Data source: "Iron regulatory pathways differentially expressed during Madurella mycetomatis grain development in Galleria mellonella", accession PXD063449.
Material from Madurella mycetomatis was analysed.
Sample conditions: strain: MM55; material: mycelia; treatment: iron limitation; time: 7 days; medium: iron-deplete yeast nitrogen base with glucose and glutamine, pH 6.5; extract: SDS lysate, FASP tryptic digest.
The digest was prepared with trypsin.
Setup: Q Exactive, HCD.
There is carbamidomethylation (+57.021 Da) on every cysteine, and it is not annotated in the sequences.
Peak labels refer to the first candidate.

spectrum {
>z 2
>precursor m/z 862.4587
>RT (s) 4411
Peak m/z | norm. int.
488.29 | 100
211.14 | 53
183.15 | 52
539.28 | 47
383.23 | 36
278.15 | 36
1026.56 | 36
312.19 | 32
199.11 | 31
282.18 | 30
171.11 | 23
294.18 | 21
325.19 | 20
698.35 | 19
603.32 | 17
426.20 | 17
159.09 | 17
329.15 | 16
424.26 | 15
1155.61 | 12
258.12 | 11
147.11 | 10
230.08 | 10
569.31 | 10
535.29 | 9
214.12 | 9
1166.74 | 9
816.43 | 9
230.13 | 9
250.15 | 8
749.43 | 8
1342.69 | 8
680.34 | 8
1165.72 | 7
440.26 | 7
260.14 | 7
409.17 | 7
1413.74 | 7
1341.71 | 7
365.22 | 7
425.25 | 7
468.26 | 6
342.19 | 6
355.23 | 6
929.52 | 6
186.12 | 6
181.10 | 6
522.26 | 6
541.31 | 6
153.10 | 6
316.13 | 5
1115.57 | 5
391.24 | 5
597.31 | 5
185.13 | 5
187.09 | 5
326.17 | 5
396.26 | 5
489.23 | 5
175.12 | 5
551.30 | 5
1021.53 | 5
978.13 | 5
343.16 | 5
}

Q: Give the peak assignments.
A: 147.11 (y1 +K) | 278.15 (y2 +M) | 391.24 (y3 +I) | 488.29 (y4 +P) | 603.32 (y5 +D) | 816.43 (y7 +NV) | 929.52 (y8 +I) | 1026.56 (y9 +P) | 1155.61 (y10 +E) | 199.11 (b2 +TP) | 312.19 (b3 +I) | 383.23 (b4 +A) | 569.31 (b5 +W) | 698.35 (b6 +E) | 260.14 (y2-H2O) | 181.10 (b2-H2O) | 294.18 (b3-H2O) | 365.22 (b4-H2O) | 551.30 (b5-H2O) | 680.34 (b6-H2O) | 171.11 (a2) | 355.23 (a4) | 541.31 (a5) | 183.15 (int(PI-CO)) | 185.13 (int(IA)) | 186.12 (int(NV-CO)) | 211.14 (int(PI)) | 214.12 (int(NV)) | 230.13 (int(AW-CO)) | 258.12 (int(AW)) | 282.18 (int(PIA)) | 316.13 (int(WE)) | 325.19 (int(PIN)) | 326.17 (int(DPI)) | 329.15 (int(NVD)) | 342.19 (int(PIM)) | 424.26 (int(PINV)) | 426.20 (int(NVDP)) | 468.26 (int(PIAW)) | 539.28 (int(PINVD)) | 597.31 (int(PIAWE)) | 159.09 (imm. W)

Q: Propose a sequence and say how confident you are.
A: TPIAWEPINVDPIMK (0.99)